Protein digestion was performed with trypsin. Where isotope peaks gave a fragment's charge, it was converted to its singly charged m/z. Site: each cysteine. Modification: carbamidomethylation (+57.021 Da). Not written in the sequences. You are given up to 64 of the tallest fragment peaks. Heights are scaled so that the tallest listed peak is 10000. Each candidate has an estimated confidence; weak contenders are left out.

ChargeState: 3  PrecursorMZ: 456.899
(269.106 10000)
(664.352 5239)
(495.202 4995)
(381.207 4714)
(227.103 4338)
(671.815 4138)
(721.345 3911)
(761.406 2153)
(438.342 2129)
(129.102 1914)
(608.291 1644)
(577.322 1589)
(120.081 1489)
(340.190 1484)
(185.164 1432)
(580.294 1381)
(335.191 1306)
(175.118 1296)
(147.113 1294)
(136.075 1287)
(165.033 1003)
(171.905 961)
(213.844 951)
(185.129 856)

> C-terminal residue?
K (lysine).

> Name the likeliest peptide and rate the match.
#1 MHPEIPSELSTK 99%

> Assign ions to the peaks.
* 269.106 = b2
* 664.352 = y6
* 495.202 = b4
* 381.207 = y7++
* 227.103 = internal-PE
* 761.406 = y7
* 129.102 = y1-H2O
* 608.291 = b5
* 577.322 = y5
* 340.190 = internal-PEI
* 580.294 = a5
* 335.191 = y3
* 147.113 = y1